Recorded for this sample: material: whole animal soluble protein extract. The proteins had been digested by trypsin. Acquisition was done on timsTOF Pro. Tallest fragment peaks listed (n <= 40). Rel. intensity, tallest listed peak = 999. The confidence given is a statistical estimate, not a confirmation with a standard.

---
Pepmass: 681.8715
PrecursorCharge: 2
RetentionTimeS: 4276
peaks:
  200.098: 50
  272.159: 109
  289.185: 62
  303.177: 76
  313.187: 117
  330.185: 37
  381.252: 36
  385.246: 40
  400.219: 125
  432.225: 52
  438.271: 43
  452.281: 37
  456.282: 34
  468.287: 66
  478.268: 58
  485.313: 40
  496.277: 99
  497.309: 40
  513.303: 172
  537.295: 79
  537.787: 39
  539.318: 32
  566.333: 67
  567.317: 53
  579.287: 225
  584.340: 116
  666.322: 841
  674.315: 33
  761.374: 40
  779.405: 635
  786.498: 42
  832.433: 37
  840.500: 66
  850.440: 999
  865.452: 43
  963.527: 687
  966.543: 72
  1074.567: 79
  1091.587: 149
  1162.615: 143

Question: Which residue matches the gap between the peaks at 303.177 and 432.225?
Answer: gap=129.048; residue=glutamate (E); residue mass=129.043

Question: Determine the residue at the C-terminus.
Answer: Residue: arginine (R).

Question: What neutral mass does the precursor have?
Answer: 1361.728 Da [(m/z − 1.00728) × 2].

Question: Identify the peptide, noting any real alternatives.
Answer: SLAQLALSFEQR
Probability: 99%

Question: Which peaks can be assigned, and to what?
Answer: 303.177 y2; 432.225 y3; 579.287 y4; 666.322 y5; 779.405 y6; 850.440 y7; 963.527 y8; 1091.587 y9; 1162.615 y10; 272.159 b3; 400.219 b4; 513.303 b5; 584.340 b6; 832.433 y7-H2O; 1074.567 y9-NH3; 537.295 y9-H2O²⁺; 537.787 y9-NH3²⁺; 496.277 b5-NH3; 566.333 b6-H2O; 567.317 b6-NH3; 313.187 LAQ internal; 385.246 LALS internal

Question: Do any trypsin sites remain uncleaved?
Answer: None.